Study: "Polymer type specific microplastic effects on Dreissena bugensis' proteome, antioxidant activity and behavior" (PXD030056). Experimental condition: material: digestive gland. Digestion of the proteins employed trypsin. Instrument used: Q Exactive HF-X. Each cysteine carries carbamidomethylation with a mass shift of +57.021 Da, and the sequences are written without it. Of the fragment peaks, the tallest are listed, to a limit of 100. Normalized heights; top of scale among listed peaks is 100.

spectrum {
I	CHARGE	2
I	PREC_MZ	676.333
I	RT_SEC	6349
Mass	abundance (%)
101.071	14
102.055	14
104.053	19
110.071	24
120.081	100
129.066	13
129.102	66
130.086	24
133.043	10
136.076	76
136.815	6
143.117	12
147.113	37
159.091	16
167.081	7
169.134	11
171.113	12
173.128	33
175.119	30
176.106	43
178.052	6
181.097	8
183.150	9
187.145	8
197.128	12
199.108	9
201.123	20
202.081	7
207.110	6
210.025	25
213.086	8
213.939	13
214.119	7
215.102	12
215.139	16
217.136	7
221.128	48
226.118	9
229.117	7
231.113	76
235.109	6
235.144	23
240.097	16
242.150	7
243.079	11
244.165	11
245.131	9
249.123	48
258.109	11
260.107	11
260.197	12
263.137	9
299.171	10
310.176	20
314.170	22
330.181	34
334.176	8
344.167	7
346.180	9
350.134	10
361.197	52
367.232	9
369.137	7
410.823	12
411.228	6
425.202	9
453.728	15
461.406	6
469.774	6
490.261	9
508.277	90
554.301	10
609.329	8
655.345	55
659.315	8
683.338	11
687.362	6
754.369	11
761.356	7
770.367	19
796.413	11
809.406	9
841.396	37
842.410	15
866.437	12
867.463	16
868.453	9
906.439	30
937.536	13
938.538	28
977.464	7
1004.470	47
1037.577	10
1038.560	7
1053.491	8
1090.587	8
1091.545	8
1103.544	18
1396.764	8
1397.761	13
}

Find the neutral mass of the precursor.
From (m/z − 1.00728) × 2 we get 1350.651 Da.

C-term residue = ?
Lysine (K)

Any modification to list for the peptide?
No, nothing to report.

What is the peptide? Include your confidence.
FTVYADFPTYK
Chance of being right: 99%

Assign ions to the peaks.
120.081 imm. F, 129.102 y1-H2O, 130.086 y1-NH3, 136.076 imm. Y, 147.113 y1, 171.113 PT-CO internal, 173.128 TV-CO internal, 181.097 PT-H2O internal, 199.108 PT internal, 201.123 TV internal, 207.110 YA-CO internal, 217.136 FP-CO internal, 221.128 a2, 231.113 b2-H2O, 235.109 YA internal, 235.144 VY-CO internal, 245.131 FP internal, 249.123 b2, 263.137 VY internal, 310.176 y2, 330.181 b3-H2O, 334.176 VYA internal, 350.134 YAD internal, 411.228 y3, 490.261 y4-H2O, 508.277 y4, 655.345 y5, 770.367 y6, 1004.470 y8, 1103.544 y9

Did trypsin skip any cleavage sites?
Missed cleavages: none.

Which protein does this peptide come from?
Cathepsin B-like cysteine proteinase (DPMN_021154, A0A9D4SAV5, Dreissena polymorpha), residues 256 to 266; the same sequence is also encoded elsewhere (other genes: 1).

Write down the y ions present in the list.
y1, y2, y3, y4, y5, y6, y8 and y9.

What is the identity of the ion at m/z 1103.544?
m/z 1103.544, ion y9, the last 9 residues (VYADFPTYK), charge 1+.